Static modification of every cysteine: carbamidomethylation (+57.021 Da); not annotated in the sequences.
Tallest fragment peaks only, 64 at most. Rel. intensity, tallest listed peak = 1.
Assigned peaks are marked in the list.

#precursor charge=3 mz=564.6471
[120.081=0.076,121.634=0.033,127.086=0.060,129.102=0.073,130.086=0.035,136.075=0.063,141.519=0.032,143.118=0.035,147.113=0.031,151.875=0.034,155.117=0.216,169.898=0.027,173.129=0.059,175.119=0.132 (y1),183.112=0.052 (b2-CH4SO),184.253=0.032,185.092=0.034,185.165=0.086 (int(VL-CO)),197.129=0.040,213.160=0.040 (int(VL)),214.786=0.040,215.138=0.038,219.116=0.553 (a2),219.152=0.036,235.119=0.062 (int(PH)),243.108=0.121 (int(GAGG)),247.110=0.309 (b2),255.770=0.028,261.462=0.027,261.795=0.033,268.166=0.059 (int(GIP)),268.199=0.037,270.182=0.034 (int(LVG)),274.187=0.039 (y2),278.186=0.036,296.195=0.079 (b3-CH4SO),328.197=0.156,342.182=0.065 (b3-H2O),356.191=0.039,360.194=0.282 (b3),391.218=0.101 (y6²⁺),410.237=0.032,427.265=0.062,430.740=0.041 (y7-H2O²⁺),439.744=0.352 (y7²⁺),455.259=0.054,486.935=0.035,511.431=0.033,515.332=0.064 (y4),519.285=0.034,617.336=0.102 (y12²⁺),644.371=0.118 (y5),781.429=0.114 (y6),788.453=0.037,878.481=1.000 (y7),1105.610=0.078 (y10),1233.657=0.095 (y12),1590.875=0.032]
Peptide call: M(+15.99)VLVGAGGIPHEQLVR
Chance of being right: 0.99
Mods: oxidation on M1
Share of listed intensity explained: 70%
Backbone bonds with an ion: 10 of 15
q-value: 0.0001
Source protein: mitochondrial processing peptidase (ASPBRDRAFT_52481, A0A1L9URW4)
Protein's organism: Aspergillus brasiliensis
Neutral mass: 1690.919 Da
Order taken from the database: M1-V2, G5-A6, G7-I9, Q13-L14

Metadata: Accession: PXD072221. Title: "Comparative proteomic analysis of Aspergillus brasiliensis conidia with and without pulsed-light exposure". organism=Aspergillus brasiliensis CBS 101740. Recorded for this sample: strain: CBS 101740; material: conidia; treatment: pulsed light; dose: 1.24 J/cm2. The sample was digested using trypsin. Measurements were performed with Q Exactive HF as the instrument.